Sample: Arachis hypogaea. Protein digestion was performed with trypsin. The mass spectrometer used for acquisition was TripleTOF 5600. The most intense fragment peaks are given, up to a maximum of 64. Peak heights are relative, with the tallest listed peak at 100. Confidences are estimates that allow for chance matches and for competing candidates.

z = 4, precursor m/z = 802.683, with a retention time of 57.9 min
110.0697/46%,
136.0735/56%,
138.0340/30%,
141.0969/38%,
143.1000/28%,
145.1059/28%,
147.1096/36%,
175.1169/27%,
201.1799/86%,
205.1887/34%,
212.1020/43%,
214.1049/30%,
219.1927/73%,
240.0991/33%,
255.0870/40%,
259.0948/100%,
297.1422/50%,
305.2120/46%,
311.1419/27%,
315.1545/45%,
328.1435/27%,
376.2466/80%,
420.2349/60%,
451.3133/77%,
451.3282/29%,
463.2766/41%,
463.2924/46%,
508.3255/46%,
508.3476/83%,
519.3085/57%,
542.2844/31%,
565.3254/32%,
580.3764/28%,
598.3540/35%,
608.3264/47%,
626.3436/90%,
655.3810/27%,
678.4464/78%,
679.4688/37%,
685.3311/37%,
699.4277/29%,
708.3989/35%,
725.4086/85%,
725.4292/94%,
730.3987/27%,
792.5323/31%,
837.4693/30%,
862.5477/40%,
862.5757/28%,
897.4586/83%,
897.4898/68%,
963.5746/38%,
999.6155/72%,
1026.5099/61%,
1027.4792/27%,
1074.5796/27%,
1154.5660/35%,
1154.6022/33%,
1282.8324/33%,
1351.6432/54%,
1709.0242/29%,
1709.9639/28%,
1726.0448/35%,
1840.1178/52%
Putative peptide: [iTRAQ8plex]-ASYVGDEQQSLQTVDGLLHALGLGK[iTRAQ8plex] (99%)
PTMs: an iTRAQ 8-plex tag on the N-terminus and an iTRAQ 8-plex tag on K25
Formula: C127[13C]14H231N37[15N]2O45
Calculated monoisotopic mass: 3206.7397 Da
Intensity explained: 42%
Bonds covered: 16 of 24
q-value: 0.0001
From protein: SAM domain-containing protein (Ahy_A05g025447, A0A445D8Q7)
Residues: 258-282
Order not fixed by the main ion series: G5-D6, S10-L11, Q12-V14, G16-L18, A20-L21, G22-L23
Ion assignments: 626.3436 is b3+; 725.4086 is b4+; 897.4586 is b6+; 508.3476 is y2+; 376.2466 is b1+; 678.4464 is y4+; 451.3133 is y1+; 999.6155 is y7+; 1026.5099 is b7+; 136.0735 is immonium Y; 1351.6432 is b10-H2O+; 608.3264 is b3-H2O+; 110.0697 is immonium H; 305.2120 is cleaved tag; 463.2766 is b2+; 963.5746 is y16++; 598.3540 is a3+; 1154.5660 is b8+; 1726.0448 is y14+; 1282.8324 is y10+; 699.4277 is y11++; 862.5757 is y6+